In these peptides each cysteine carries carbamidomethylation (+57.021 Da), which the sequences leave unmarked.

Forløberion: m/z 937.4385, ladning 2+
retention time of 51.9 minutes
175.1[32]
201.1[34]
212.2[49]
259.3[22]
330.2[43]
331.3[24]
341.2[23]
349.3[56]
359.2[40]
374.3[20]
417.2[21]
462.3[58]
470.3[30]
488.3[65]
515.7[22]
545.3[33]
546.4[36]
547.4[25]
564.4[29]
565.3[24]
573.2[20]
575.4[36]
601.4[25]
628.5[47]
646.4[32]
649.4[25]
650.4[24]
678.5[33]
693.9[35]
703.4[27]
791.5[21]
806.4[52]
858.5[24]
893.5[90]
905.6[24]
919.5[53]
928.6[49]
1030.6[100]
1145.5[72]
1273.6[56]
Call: ASAEEIQDHSCAILSSR
P(correct): 0.99
Modified residues: only the fixed ones | Error: -0.6 ppm | Cleavages seen: 13 of 16 | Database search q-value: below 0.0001 | Neutral mass: 1872.862 Da | Stretches of unproven order: A1-S2, A3-E4
Interpreted peaks:
| m/z | ion |
|---|---|
| 175.1 | y1 |
| 212.2 | b3-H2O |
| 341.2 | b4-H2O |
| 349.3 | y3 |
| 359.2 | b4 |
| 462.3 | y4 |
| 470.3 | b5-H2O |
| 488.3 | b5 |
| 515.7 | y9²⁺ |
| 564.4 | y10-H2O²⁺ |
| 573.2 | a6 or y10²⁺ |
| 575.4 | y5 |
| 601.4 | b6 |
| 646.4 | y6 |
| 693.9 | y12²⁺ |
| 806.4 | y7 |
| 858.5 | y15²⁺ |
| 893.5 | y8 |
| 928.6 | parent-H2O²⁺ |
| 1030.6 | y9 |
| 1145.5 | y10 |
| 1273.6 | y11 |

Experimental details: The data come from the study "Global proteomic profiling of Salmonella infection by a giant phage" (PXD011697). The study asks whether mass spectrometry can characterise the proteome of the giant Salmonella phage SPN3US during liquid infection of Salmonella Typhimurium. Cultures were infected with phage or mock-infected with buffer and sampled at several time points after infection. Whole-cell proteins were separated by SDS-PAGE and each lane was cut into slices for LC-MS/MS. Proteolysis: trypsin. Acquired on Orbitrap Fusion Lumos. Fragments were measured at unit resolution, so match them within 0.5 m/z.